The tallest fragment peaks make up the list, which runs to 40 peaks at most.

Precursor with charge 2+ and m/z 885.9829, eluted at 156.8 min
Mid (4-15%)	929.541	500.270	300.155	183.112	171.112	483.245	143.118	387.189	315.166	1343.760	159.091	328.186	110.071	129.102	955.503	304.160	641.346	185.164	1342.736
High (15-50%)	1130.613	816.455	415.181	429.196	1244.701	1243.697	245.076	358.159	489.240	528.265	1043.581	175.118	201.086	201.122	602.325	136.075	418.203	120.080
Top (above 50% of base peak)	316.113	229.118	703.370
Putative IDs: {"IDEAVLSNLITLANER": "99%"}
Elemental formula: C76H131N21O27
Precursor mass error: -0.6 ppm
Cleavages seen: 14 of 15
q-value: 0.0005
Residues whose order the peaks leave open: I1-D2
Annotation:
mz,ion
316.113,internal DEA
229.118,b2
703.370,y6
1130.613,y10
816.455,y7
415.181,internal DEAV
429.196,b4
1244.701,y11 13C
1243.697,y11
245.076,internal DE
358.159,b3
489.240,y4
528.265,b5
1043.581,y9
175.118,y1
201.086,internal EA
201.122,a2
602.325,y5
418.203,y3
929.541,y8
500.270,a5
300.155,internal EAV
171.112,internal AV
143.118,internal AV-CO
315.166,internal LSN
955.503,b9
304.160,y2
641.346,b6

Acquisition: Digest: trypsin. The instrument was Q Exactive, and the fragmentation method was HCD.